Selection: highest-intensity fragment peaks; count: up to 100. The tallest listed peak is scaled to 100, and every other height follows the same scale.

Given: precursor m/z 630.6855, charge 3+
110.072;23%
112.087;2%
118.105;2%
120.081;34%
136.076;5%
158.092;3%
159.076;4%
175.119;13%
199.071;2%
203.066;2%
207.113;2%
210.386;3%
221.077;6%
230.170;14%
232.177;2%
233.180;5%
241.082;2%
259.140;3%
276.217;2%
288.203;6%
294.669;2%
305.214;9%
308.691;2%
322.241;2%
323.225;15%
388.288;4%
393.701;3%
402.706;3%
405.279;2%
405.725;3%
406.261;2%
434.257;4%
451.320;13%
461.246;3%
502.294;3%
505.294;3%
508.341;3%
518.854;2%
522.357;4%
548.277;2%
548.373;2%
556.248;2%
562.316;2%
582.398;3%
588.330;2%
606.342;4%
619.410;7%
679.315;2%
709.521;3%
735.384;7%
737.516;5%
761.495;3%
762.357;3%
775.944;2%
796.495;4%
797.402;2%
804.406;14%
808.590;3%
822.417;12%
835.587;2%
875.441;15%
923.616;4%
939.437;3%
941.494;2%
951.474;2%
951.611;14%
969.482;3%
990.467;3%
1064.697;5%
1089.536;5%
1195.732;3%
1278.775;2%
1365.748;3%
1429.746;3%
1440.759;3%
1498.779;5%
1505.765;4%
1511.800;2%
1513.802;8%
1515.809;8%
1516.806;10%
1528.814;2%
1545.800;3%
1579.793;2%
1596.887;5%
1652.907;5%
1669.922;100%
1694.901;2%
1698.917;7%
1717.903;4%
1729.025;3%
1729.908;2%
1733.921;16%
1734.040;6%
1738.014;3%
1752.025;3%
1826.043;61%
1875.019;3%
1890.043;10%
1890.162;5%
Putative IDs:
1) (tmtpro)-K(tmtpro)VDLM(ox)MSANTR (55%)
2) (tmtpro)-K(tmtpro)VDLMM(ox)SANTR (30%)
Protein match: Hydroxysteroid dehydrogenase-like protein 2 (HSDL2, A0A9F2QBS9)
Residues: 117-127
Protein's organism: Python bivittatus
Matched peaks (top candidate): Imm-R-NH3 112.087 | y1-NH3 158.092 | y1 175.119 | y2-NH3 259.140 | whole tag 305.214 | y4 461.246 | y5 548.277 | y6 679.315 | a1 709.521 | b1 737.516 | y7-CH4SO 762.357 | a2 808.590 | y8-CH4SO 875.441 | a3 923.616 | y8 939.437 | b3 951.611 | y9-CH4SO 990.467 | b4 1064.697 | y10-CH4SO 1089.536 | b6-CH4SO 1278.775 | b10-NH3 1698.917 | p 1890.043

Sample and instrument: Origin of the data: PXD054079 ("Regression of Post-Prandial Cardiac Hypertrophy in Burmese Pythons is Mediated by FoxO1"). The sample was sourced from Python bivittatus. The sample: material: heart ventricle tissue; mixed: pooled feeding timepoints (TMT multiplex). Enzyme: trypsin. Spectra were acquired on Q Exactive HF-X. The software merged each recognised isotope cluster into one peak at charge 1.